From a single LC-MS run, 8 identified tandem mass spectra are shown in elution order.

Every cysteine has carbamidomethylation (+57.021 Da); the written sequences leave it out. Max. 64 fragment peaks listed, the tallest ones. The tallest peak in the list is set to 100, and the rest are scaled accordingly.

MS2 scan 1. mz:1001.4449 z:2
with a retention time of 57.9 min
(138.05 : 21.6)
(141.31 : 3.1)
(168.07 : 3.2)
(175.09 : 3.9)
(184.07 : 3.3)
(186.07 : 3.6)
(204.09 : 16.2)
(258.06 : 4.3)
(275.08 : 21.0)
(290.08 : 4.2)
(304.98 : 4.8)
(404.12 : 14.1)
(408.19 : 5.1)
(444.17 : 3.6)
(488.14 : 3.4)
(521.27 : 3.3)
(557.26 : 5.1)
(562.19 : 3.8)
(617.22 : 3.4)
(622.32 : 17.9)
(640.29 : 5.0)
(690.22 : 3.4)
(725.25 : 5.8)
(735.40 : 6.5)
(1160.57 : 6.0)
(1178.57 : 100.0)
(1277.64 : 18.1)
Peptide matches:
1. NCETGYVPSSGDITLTCK	confident
Modified residues: only the fixed ones
Protein: Sushi domain-containing protein (DPMN_121867, A0A9D4GQV9)
Neutral mass: 2000.875 Da
What each peak is:
1178.57: y11
275.08: b2
1277.64: y12
622.32: y5
404.12: b3
735.40: y6
1160.57: y11-H2O
725.25: b6
408.19: y3
557.26: PSSGDI internal
258.06: b2-NH3
290.08: CE internal
562.19: b5
444.17: PSSGD internal
488.14: b4-NH3
521.27: y4

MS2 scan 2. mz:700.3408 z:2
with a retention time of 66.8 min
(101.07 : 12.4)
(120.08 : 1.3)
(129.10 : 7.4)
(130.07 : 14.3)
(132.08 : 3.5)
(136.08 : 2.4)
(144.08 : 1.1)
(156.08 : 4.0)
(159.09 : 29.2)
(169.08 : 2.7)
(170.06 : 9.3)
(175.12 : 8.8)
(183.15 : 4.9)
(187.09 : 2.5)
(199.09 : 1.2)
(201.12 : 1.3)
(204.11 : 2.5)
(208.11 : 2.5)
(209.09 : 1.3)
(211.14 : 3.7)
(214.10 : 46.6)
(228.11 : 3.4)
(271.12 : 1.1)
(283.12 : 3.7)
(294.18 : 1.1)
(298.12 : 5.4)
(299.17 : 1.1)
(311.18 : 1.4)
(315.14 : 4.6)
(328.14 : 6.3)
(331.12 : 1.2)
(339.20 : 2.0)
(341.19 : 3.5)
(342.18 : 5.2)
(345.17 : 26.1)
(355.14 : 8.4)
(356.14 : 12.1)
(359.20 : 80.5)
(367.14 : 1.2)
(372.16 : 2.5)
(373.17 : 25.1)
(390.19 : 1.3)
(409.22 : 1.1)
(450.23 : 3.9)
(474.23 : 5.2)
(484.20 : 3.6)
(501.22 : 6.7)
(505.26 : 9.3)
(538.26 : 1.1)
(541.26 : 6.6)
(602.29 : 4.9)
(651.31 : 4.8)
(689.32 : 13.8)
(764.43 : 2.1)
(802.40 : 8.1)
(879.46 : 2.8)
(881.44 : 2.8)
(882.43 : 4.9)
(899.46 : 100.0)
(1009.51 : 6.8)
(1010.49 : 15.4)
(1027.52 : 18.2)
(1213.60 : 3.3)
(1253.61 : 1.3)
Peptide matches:
1. WWQPLSQDPSR	confident
Modified residues: none
Neutral mass: 1398.667 Da
What each peak is:
899.46: y8
359.20: y3
159.09: W immonium
373.17: b2
1027.52: y9
1010.49: y9-NH3
689.32: y6
101.07: Q immonium
505.26: y9-H2O^2+
175.12: y1
802.40: y7
1009.51: y9-H2O
501.22: b3
541.26: PLSQD internal
474.23: y4
342.18: y3-NH3
183.15: PL-CO internal
882.43: y8-NH3
602.29: y5
315.14: WQ internal
450.23: y8^2+
211.14: PL internal
484.20: b3-NH3
341.19: y3-H2O
1213.60: y10
881.44: y8-H2O
339.20: QPL internal
201.12: LS internal
331.12: SQD internal
Apparently also in the isolation window: KEVYSQEDIKDLIEYAR, charge 3, m/z 700.36; its peaks: y3 409.22, y4 538.26, y6 764.43, y7 879.46

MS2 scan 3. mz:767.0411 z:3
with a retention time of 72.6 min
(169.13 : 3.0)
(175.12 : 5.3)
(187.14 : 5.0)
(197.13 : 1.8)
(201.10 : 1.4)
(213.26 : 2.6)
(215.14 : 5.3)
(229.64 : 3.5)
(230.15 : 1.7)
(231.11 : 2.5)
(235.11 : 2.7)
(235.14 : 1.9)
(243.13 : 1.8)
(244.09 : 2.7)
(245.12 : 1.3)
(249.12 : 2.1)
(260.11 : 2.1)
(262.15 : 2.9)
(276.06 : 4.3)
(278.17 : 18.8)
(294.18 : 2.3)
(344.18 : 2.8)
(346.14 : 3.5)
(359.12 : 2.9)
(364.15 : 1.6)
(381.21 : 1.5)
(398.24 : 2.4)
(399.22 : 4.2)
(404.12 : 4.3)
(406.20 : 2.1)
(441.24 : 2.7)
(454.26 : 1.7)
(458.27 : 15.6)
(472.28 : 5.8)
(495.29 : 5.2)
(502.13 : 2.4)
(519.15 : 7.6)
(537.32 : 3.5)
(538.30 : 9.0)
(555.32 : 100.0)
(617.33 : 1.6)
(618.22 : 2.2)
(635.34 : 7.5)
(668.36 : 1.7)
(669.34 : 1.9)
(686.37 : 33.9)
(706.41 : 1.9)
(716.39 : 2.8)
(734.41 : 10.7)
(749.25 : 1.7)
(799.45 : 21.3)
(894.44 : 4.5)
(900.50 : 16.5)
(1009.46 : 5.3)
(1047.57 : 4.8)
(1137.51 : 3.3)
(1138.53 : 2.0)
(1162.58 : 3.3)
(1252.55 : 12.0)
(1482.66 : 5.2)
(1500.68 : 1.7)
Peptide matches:
1. KTLEYVCDQDFTLMPPVSR	confident
Modified residues: only the fixed ones
Protein: C3/C5 convertase (DPMN_149684, A0A9D4J5J2)
Neutral mass: 2298.101 Da
What each peak is:
555.32: y5
686.37: y6
799.45: y7
278.17: y5^2+
900.50: y8
458.27: y4
1252.55: b10
734.41: b6
538.30: y5-NH3
519.15: CDQD internal
635.34: b5
472.28: b4
175.12: y1
1009.46: b8
215.14: TL internal
1482.66: b12-H2O
187.14: TL-CO internal
1047.57: y9
894.44: b7
276.06: CD internal
404.12: CDQ internal
346.14: DFT-H2O internal
229.64: y4^2+
537.32: y5-H2O
1137.51: b9
1162.58: y10
169.13: PV-CO internal
359.12: DQD internal
262.15: y2
716.39: b6-H2O
244.09: DQ internal
441.24: y4-NH3
231.11: FT-H2O internal
294.18: PPV internal
260.11: VC internal
406.20: LEY internal
249.12: FT internal
706.41: a6
669.34: y6-NH3
197.13: PV internal
243.13: LE internal
230.15: b2
454.26: b4-H2O
668.36: y6-H2O
1500.68: b12
364.15: DFT internal
617.33: b5-H2O
381.21: PPVS internal
245.12: y2-NH3

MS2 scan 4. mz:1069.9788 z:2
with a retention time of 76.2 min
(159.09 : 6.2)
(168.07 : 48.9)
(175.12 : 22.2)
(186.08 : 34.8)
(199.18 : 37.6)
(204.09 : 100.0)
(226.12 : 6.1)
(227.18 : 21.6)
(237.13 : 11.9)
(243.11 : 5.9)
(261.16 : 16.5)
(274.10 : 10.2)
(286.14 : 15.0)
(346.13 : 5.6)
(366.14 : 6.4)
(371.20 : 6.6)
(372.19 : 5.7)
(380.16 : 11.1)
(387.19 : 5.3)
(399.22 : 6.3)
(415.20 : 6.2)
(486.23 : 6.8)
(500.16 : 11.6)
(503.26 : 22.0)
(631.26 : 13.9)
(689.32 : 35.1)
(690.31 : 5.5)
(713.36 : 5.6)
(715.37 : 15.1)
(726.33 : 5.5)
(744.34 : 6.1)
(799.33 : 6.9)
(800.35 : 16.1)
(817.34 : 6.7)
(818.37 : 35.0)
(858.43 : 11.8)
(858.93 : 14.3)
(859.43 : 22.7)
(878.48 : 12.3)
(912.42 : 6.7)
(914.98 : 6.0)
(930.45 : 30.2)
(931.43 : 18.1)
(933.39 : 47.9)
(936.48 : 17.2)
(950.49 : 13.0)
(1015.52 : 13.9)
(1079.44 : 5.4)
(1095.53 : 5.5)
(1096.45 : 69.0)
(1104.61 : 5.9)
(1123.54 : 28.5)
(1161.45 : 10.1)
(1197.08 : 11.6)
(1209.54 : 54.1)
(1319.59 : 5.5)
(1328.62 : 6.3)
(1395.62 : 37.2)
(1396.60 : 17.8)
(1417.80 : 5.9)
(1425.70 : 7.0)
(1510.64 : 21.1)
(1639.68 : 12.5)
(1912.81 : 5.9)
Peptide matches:
1. LLGDTEDWLYDEGENQNK	confident
Modified residues: none
Protein: Uncharacterized protein (DPMN_113168, A0A9D4KHY8)
Neutral mass: 2137.943 Da
What each peak is:
1096.45: y9
1209.54: y10
933.39: y8
199.18: a2
1395.62: y11
689.32: y6
818.37: y7
503.26: y4
227.18: b2
1510.64: y12
261.16: y2
800.35: y7-H2O
286.14: LGD internal
1639.68: y13
486.23: y4-NH3
912.42: b8-H2O
399.22: b4
415.20: DWL internal
159.09: W immonium
744.34: b7
243.11: NQ internal
372.19: y3-NH3
346.13: DTE internal
726.33: b7-H2O
1079.44: y9-NH3
387.19: LGDT internal

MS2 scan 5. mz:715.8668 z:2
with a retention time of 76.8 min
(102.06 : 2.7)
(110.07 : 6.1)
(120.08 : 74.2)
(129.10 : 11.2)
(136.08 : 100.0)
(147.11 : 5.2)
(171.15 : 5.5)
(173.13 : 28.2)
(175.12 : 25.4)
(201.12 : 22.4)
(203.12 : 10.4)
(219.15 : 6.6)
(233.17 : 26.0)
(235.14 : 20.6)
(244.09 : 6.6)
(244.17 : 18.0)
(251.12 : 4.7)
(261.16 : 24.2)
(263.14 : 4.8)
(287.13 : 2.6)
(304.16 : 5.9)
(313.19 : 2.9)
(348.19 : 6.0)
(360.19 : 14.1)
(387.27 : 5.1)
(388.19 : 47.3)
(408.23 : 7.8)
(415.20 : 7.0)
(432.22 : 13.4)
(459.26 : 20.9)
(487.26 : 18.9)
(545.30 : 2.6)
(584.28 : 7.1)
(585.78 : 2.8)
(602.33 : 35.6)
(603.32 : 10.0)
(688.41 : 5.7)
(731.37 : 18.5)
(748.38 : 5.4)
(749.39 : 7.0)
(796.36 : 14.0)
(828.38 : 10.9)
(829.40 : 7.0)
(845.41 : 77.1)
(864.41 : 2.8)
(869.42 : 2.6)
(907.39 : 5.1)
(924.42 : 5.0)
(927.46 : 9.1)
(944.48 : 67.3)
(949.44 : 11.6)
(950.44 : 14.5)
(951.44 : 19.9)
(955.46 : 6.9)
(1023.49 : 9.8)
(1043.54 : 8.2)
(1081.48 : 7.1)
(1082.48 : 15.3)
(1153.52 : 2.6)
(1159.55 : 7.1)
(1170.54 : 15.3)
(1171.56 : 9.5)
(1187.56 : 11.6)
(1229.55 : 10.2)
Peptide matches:
1. [Gln->pyro-Glu]-QLYVVNEGIQER	confident
Modified residues: cyclisation to pyroglutamate on the N-terminus
Protein: NTR domain-containing protein (DPMN_172131, A0A9D4E2J1)
Neutral mass: 1429.719 Da
What each peak is:
136.08: Y immonium
845.41: y7
944.48: y8
388.19: b3
602.33: y5
175.12: y1
459.26: a4
235.14: YV-CO internal
487.26: b4
731.37: y6
360.19: a3
432.22: y3
828.38: y7-NH3
1043.54: y9
415.20: y3-NH3
244.09: NE internal
304.16: y2
263.14: YV internal
313.19: VVN internal
102.06: E immonium
287.13: y2-NH3
545.30: y4

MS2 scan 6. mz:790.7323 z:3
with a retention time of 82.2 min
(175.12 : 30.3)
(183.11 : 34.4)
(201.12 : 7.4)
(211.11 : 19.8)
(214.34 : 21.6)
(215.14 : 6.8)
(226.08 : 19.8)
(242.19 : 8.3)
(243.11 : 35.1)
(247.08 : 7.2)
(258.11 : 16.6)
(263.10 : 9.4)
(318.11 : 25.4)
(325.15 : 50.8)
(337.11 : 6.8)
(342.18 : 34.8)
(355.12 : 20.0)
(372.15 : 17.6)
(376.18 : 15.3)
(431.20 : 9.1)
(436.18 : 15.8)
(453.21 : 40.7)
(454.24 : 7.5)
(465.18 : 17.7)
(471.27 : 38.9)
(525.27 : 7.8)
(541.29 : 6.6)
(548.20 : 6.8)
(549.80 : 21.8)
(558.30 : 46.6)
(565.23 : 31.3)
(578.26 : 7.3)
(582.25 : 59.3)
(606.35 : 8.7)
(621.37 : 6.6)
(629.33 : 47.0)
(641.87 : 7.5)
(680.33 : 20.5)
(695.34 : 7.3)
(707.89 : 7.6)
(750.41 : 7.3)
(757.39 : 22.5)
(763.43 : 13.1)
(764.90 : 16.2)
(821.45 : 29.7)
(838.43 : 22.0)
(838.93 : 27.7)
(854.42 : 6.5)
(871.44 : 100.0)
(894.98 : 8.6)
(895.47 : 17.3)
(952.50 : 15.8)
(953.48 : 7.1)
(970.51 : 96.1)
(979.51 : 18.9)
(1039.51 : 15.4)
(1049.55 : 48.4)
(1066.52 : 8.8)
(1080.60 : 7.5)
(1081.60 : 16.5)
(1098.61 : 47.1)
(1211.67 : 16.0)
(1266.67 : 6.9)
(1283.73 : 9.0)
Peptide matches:
1. [Gln->pyro-Glu]-QVNQELFDMALKVNQASPAQR	confident
Modified residues: cyclisation to pyroglutamate on the N-terminus
Protein: Alpha-macroglobulin receptor-binding domain-containing protein (DPMN_187016, A0A9D4DN83)
Neutral mass: 2369.175 Da
What each peak is:
871.44: y8
970.51: y9
582.25: b5
325.15: b3
1098.61: y10
629.33: y6
558.30: y5
453.21: b4
471.27: y4
243.11: NQ internal
342.18: VNQ internal
183.11: a2
565.23: b5-NH3
175.12: y1
838.93: y15^2+ isotope
318.11: DMA internal
757.39: y7
838.43: y15^2+
549.80: y10^2+
211.11: b2
465.18: FDMA internal
372.15: NQE internal
895.47: y16^2+ isotope
258.11: QE internal
764.90: y14^2+
1211.67: y11
436.18: b4-NH3
952.50: y9-H2O
376.18: LFD internal
263.10: FD internal
431.20: DMAL internal
606.35: y11^2+
894.98: y16^2+
242.19: LK internal
454.24: y4-NH3
641.87: y12^2+
1080.60: y10-H2O
695.34: b6
247.08: DM internal
953.48: y9-NH3
541.29: y10-NH3^2+
854.42: y8-NH3

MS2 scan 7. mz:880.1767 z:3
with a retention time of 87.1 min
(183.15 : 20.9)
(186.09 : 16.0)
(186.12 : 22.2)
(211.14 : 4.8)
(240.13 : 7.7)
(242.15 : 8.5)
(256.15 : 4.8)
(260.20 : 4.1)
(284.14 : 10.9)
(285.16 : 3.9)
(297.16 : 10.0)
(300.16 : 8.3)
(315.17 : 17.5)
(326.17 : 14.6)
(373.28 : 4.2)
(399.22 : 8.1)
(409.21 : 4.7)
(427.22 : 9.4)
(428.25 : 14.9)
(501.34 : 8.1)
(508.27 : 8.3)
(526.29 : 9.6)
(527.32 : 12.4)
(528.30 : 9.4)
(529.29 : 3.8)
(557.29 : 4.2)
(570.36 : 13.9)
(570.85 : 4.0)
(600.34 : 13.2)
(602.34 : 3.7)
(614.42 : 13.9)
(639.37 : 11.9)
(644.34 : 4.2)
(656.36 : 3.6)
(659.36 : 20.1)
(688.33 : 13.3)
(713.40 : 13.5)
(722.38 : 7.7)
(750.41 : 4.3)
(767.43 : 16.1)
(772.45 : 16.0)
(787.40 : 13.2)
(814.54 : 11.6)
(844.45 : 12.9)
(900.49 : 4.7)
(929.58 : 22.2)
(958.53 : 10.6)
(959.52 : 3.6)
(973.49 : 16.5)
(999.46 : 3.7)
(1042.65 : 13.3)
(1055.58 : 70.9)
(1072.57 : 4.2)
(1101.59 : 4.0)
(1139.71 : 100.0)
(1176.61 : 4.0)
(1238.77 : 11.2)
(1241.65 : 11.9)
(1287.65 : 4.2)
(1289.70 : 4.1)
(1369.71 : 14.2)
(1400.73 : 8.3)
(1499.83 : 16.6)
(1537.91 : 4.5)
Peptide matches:
1. GKELTAIMEKGELVPLDTVLQLLK	confident
Modified residues: none
Protein: adenylate kinase (DPMN_152544, A0A9D4FHM8)
Neutral mass: 2637.508 Da
What each peak is:
1139.71: y10
186.12: b2
929.58: y8
183.15: PL-CO internal
315.17: b3
1499.83: b14
973.49: b9
428.25: b4
326.17: PLD internal
614.42: y5
570.36: y10^2+
1042.65: y9
600.34: b6
844.45: b8
814.54: y7
1238.77: y11
297.16: b3-H2O
526.29: PLDTV internal
427.22: PLDT internal
242.15: LQ internal
1400.73: b13
501.34: y4
399.22: GELV internal
211.14: PL internal
256.15: b5-H2O^2+
1537.91: y14
750.41: b14^2+
373.28: y3
1287.65: b12
644.34: b12^2+
260.20: y2
1101.59: b10
529.29: b5

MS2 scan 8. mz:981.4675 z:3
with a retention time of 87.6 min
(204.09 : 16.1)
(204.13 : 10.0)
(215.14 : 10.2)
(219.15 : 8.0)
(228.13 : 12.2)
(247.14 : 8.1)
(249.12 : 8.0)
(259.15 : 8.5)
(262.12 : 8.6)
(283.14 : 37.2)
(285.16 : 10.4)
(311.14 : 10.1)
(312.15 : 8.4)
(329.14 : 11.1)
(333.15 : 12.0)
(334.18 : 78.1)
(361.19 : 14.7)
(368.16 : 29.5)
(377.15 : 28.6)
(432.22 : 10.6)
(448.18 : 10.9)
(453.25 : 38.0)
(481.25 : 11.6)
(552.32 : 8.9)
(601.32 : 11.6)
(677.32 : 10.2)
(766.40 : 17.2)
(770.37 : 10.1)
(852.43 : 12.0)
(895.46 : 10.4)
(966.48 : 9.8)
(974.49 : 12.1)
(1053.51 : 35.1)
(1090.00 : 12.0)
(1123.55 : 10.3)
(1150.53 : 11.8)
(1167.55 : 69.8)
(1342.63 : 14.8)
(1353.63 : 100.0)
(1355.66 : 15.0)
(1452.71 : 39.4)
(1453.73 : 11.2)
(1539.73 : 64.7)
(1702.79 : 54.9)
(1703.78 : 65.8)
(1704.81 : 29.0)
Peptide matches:
1. LGYFVNAFNDVYSVWNASEKNYWR	fairly confident
Modified residues: none
Protein: Transcobalamin-like C-terminal domain-containing protein (DPMN_089122, A0A9D4KVD0)
Neutral mass: 2941.381 Da
What each peak is:
1353.63: y10
334.18: b3
1167.55: y9
1703.78: y13 isotope
1539.73: y12
1702.79: y13
1452.71: y11
453.25: a4
1053.51: y8
377.15: FND internal
766.40: y5
361.19: y2
333.15: NAF internal
1150.53: y9-NH3
481.25: b4
329.14: NDV internal
448.18: AFND internal
432.22: FVNA internal
895.46: y6
285.16: VNA internal
677.32: y10^2+
311.14: y4-NH3^2+
770.37: y12^2+
262.12: FN internal
247.14: FV internal
219.15: FV-CO internal

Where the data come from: The origin of the sample is Dreissena polymorpha. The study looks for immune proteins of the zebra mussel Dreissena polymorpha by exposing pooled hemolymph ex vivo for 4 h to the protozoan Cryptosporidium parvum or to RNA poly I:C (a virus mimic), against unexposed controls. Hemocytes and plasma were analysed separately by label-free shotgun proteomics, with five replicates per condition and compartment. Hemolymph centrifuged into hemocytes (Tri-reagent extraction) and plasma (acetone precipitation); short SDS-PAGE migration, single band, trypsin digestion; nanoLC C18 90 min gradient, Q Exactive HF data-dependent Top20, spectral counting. Proteolytic enzyme: trypsin. MS instrument: Q Exactive HF.